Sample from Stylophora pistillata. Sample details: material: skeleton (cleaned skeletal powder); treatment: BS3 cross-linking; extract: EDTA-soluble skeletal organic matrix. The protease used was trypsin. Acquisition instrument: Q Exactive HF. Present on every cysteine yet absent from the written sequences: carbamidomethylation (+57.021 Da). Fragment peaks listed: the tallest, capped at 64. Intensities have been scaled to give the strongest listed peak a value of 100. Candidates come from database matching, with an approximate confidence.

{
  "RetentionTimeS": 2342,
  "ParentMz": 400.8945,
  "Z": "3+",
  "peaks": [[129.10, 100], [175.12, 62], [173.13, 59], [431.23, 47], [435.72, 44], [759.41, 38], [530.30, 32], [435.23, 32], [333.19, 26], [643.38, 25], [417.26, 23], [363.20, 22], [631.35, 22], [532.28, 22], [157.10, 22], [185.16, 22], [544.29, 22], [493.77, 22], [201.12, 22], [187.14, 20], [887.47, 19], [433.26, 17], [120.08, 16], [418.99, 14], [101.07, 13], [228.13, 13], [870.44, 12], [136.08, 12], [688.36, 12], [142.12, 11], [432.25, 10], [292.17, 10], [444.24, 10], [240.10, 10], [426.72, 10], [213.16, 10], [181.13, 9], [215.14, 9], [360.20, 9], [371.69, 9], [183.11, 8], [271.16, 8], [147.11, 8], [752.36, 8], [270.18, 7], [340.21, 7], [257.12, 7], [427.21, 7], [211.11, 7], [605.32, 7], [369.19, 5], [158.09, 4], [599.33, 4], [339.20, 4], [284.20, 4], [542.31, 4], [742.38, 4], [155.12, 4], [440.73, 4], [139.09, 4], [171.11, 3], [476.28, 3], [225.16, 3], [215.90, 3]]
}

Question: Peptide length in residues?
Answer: 10 residues in total.

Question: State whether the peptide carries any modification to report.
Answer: None to report.

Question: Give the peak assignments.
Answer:
y1 +R 175.12
y3 +KN 417.26
y4 +D 532.28
y5 +V 631.35
y6 +Q 759.41
y7 +Q 887.47
y7^2 444.24
y8^2 +V 493.77
y9^2 +T 544.29
y9^3 363.20
b2 +IT 215.14
y1-NH3 158.09
y6-NH3 742.38
y6-NH3^2 371.69
y7-NH3 870.44
y7-H2O^2 435.23
y7-NH3^2 435.72
a2 187.14
immonium Q 101.07

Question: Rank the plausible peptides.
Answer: ITVQQVDKNR (99%)